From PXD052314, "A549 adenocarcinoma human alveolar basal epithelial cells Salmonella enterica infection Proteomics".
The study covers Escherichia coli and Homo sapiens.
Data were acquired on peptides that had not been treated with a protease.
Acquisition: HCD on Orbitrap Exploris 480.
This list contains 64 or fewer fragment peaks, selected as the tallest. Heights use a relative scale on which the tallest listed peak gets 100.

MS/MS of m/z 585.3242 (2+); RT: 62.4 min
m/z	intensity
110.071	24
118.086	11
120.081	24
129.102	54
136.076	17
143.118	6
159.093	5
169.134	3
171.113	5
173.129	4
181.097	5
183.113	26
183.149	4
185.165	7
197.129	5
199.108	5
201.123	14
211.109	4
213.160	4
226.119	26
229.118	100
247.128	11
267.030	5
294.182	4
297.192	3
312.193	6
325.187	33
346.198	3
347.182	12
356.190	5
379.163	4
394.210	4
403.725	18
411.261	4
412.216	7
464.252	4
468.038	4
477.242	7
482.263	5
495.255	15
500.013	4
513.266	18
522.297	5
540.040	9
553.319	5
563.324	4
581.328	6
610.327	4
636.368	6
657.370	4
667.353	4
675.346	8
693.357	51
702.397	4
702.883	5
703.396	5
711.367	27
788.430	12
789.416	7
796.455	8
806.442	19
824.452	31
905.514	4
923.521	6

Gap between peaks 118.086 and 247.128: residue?
The observed gap, 129.042, agrees with the residue mass of glutamate (E), 129.043.

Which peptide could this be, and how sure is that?
PQVSTPTLVEV
Assignment confidence: firm
Alternative assignments: none

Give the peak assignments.
y1	118.086
internal TP-28	171.113
internal TP-18	181.097
internal LV-28	185.165
internal TP	199.108
internal LV	213.160
b2	226.119
y2-18	229.118
y2	247.128
internal PTL-18	294.182
a3	297.192
internal PTL	312.193
b3	325.187
y3	346.198
b4-18	394.210
internal PTLV	411.261
b4	412.216
b5-18	495.255
b5	513.266
b7-18	693.357
b7	711.367
a8	796.455
b8-18	806.442
b8	824.452
b9-18	905.514
b9	923.521

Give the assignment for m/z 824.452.
Assignment for m/z 824.452: b8, i.e. the first 8 residues (PQVSTPTL), charge 1+.

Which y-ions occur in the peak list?
y1, y2 and y3.

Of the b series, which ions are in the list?
b2, b3, b4, b5, b7, b8 and b9.